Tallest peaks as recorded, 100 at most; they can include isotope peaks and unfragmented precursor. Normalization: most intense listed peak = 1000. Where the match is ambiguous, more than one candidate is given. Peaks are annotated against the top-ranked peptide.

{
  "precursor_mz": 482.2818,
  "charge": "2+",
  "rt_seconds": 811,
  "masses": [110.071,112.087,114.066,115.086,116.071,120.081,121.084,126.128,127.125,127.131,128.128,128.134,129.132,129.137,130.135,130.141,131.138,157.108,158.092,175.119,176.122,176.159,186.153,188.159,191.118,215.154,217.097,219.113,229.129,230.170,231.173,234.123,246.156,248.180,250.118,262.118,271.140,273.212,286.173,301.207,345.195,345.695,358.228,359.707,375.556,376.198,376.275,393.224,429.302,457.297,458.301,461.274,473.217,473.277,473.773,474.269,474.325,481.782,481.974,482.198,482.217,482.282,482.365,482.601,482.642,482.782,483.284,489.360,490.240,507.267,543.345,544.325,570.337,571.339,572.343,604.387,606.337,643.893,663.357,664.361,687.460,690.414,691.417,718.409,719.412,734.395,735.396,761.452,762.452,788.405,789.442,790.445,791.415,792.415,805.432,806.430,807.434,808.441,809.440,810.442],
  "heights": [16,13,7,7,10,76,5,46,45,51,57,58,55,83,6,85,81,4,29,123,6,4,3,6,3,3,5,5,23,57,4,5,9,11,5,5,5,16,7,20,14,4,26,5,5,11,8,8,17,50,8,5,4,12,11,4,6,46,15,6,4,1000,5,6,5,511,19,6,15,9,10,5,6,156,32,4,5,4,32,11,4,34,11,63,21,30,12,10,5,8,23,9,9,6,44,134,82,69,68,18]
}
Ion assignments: 175.119 [y1 +R]; 246.156 [y2 +A]; 393.224 [y3 +F]; 507.267 [y4 +N]; 606.337 [y5 +V]; 663.357 [y6 +G]; 301.207 [b1 +[TMT6plex]-A]; 358.228 [b2 +G]; 457.297 [b3 +V]; 571.339 [b4 +N]; 718.409 [b5 +F]; 789.442 [b6 +A]; 157.108 [y1-H2O]; 158.092 [y1-NH3]; 229.129 [y2-NH3]; 376.198 [y3-NH3]; 490.240 [y4-NH3]; 273.212 [a1]; 429.302 [a3]; 543.345 [a4]; 690.414 [a5]; 761.452 [a6]; 473.277 [parent-H2O^2+]; 482.282 [parent^2+]; 191.118 [internal FA-CO]; 219.113 [internal FA]; 234.123 [internal NF-CO]; 262.118 [internal NF]; 271.140 [internal GVN]; 112.087 [R-NH3 immonium]; 120.081 [F immonium]; 230.170 [whole tag]; 126.128 [reporter ion]; 127.125 [reporter ion]; 127.131 [reporter ion]; 128.128 [reporter ion]; 128.134 [reporter ion]; 129.132 [reporter ion]; 129.137 [reporter ion]; 130.135 [reporter ion]; 130.141 [reporter ion]; 131.138 [reporter ion]; 121.084 [F immonium 13C]; 176.122 [y1 13C]; 231.173 [whole tag 13C]; 458.301 [b3 13C]; 572.343 [b4 13C]; 664.361 [y6 13C]; 691.417 [a5 13C]; 719.412 [b5 13C]; 762.452 [a6 13C]; 790.445 [b6 13C]
Proposed peptide: [TMT6plex]-AGVNFAR (near certain)
PTMs: a TMT 6/10/11-plex tag on the N-terminus
Calculated monoisotopic mass: 962.5501 Da
Precursor error: -1.0 ppm
Explained intensity: 67%
Bond coverage: 6 of 6
Protein match: FAD-binding PCMH-type domain-containing protein (CTHT_0069200, G0SH96)
Residues: 161-167
Observed mass: 962.549 Da

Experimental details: Organism of origin: Thermochaetoides thermophila. The sample: strain: CGMCC 3.17990; material: mycelium; medium: CCM medium; time: 3 days growth; temperature: 30, 50 and 55 °C mixed in one TMT set; fraction: 3. Digestion of the proteins employed trypsin. These are HCD spectra acquired on Q Exactive Plus.